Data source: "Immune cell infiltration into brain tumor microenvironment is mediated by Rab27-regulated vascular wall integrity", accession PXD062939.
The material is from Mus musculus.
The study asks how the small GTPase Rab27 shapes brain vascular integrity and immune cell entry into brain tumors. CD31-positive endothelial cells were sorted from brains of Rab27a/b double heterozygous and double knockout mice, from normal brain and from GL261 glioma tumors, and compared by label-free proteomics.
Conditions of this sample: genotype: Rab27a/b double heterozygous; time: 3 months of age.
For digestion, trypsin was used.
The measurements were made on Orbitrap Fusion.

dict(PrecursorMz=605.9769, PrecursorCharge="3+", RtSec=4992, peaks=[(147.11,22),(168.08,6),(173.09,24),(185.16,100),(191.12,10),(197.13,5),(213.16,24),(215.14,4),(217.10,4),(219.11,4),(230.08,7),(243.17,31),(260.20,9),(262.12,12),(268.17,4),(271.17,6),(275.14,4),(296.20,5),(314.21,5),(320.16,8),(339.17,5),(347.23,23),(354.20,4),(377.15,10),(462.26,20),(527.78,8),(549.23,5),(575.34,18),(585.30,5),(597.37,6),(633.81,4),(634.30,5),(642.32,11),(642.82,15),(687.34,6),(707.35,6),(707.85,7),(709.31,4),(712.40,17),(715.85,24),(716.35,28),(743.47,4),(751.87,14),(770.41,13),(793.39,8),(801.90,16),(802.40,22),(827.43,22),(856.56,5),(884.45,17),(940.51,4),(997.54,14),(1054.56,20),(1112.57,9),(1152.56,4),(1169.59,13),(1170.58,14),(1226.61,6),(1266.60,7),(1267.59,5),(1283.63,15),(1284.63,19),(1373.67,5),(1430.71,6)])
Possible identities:
1) VITAFNDDLNHLDSLK picked at isotope +1 (unlikely)
2) VITAFNDDLN[+0.9840]HLDSLK (unlikely)
3) VITAFN[+0.9840]DDLNHLDSLK (unlikely)
Precursor neutral mass: 1814.909 Da (M+1 peak)
Assigned peaks, taking the likeliest candidate: [(147.11, "y1"), (260.20, "y2"), (347.23, "y3"), (462.26, "y4"), (575.34, "y5"), (712.40, "y6"), (1054.56, "y9"), (527.78, "y9^2"), (1169.59, "y10"), (585.30, "y10^2"), (1283.63, "y11"), (642.32, "y11^2"), (1430.71, "y12"), (715.85, "y12^2"), (801.90, "y14^2"), (213.16, "b2"), (314.21, "b3"), (243.17, "y2-NH3"), (1152.56, "y10-NH3"), (1266.60, "y11-NH3"), (633.81, "y11-NH3^2"), (707.35, "y12-NH3^2"), (793.39, "y14-NH3^2"), (296.20, "b3-H2O"), (185.16, "a2"), (173.09, "TA internal"), (191.12, "AF-CO internal"), (197.13, "IT-H2O internal"), (215.14, "IT internal"), (219.11, "AF internal"), (230.08, "ND internal"), (262.12, "FN internal"), (320.16, "TAF internal"), (377.15, "FND internal"), (642.82, "y11^2 iso1"), (707.85, "y12-NH3^2 iso1"), (716.35, "y12^2 iso1"), (802.40, "y14^2 iso1"), (1170.58, "y10 iso1"), (1284.63, "y11 iso1")]